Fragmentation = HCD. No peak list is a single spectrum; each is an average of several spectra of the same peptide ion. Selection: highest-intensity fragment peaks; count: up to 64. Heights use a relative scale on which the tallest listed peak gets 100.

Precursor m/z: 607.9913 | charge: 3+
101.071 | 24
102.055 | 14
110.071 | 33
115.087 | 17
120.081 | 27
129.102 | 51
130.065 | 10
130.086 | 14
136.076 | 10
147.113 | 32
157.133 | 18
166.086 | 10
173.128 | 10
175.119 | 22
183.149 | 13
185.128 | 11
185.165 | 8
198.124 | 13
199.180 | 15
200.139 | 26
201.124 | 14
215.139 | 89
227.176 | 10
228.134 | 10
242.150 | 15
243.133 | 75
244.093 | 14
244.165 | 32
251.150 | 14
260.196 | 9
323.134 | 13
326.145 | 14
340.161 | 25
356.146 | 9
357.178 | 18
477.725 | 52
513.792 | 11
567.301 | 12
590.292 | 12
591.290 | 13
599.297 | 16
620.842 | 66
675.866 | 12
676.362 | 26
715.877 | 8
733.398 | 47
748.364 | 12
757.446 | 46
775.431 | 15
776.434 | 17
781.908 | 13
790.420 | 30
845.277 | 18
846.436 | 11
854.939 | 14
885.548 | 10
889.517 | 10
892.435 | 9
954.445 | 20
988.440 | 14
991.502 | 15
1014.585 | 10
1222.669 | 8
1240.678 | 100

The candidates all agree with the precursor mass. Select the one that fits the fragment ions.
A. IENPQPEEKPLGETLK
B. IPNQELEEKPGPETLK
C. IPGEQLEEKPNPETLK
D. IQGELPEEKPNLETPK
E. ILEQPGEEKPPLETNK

A, that is, IENPQPEEKPLGETLK. Ion types: b and y; matched: 12 for A, 6 for B, 4 for C, 4 for D and 3 for E.

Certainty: almost certain
Peaks accounted for: 101.071 -> immonium Q, 102.055 -> immonium E, 129.102 -> y1-H2O, 130.086 -> y1-NH3, 147.113 -> y1, 215.139 -> a2, 243.133 -> b2, 244.093 -> internal EN, 260.196 -> y2, 340.161 -> internal NPQ, 356.146 -> internal PEE, 357.178 -> b3, 620.842 -> y11^2, 675.866 -> y12-H2O^2, 676.362 -> y12-NH3^2, 733.398 -> y13^2, 757.446 -> y7, 790.420 -> y14^2, 846.436 -> y15-NH3^2, 854.939 -> y15^2, 885.548 -> y8, 1014.585 -> y9, 1222.669 -> y11-H2O, 1240.678 -> y11